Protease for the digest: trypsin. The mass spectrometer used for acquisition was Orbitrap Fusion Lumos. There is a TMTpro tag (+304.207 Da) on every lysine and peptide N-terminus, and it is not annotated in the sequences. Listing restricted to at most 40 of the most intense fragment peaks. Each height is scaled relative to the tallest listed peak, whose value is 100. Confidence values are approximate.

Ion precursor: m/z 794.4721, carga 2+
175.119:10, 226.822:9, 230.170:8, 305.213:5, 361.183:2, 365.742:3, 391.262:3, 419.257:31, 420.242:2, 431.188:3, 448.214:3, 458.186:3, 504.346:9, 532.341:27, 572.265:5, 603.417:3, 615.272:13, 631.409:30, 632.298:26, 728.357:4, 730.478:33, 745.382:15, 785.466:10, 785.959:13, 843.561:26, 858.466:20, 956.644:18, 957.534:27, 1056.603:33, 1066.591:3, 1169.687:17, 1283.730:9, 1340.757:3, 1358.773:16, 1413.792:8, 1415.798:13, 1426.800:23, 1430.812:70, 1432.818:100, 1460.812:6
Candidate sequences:
#1 NIVVILPSSGER	almost certain
Theoretical neutral mass: 1586.9316 Da; Explained intensity: 58%; Bond coverage: 9 of 11; Precursor neutral mass: 1586.930 Da; Order taken from the database: P7-S8, G10-E11
Peak labels:
175.119:10 = y1, 226.822:9 = ?, 230.170:8 = ?, 305.213:5 = cleaved tag, 361.183:2 = y3, 365.742:3 = ?, 391.262:3 = a1, 419.257:31 = b1, 420.242:2 = ?, 431.188:3 = y4-NH3, 448.214:3 = y4, 458.186:3 = internal-PSSGE, 504.346:9 = a2, 532.341:27 = b2, 572.265:5 = ?, 603.417:3 = a3, 615.272:13 = y6-NH3, 631.409:30 = b3, 632.298:26 = y6, 728.357:4 = y7-NH3, 730.478:33 = b4, 745.382:15 = y7, 785.466:10 = p-H2O^2, 785.959:13 = p-NH3^2, 843.561:26 = b5, 858.466:20 = y8, 956.644:18 = b6, 957.534:27 = y9, 1056.603:33 = y10, 1066.591:3 = ?, 1169.687:17 = y11, 1283.730:9 = ?, 1340.757:3 = ?, 1358.773:16 = ?, 1413.792:8 = ?, 1415.798:13 = ?, 1426.800:23 = ?, 1430.812:70 = ?, 1432.818:100 = ?, 1460.812:6 = ?